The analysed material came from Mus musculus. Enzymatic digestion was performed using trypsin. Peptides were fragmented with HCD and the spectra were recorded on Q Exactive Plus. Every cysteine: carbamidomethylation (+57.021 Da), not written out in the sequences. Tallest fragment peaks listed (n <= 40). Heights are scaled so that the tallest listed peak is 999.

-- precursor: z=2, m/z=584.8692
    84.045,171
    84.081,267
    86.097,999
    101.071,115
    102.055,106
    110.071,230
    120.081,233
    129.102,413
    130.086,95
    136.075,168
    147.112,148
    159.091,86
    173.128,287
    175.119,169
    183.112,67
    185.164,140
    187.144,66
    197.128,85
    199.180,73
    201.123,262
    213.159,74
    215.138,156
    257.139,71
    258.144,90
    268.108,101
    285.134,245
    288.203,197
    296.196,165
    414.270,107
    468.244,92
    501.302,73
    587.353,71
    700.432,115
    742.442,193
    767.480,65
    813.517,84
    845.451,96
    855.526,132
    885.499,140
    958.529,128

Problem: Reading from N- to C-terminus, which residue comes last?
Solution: Lysine, symbol K.

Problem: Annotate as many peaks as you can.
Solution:
* 84.045 = immonium Q-NH3
* 84.081 = immonium K-NH3
* 86.097 = immonium L/I
* 101.071 = immonium Q
* 129.102 = y1-H2O
* 130.086 = y1-NH3
* 147.112 = y1
* 173.128 = a2
* 183.112 = b2-H2O
* 201.123 = b2
* 296.196 = b3-H2O
* 414.270 = y4
* 501.302 = y5
* 742.442 = y7
* 855.526 = y8

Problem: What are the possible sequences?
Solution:
* VTLLLQSPAVK [almost certain, 99%]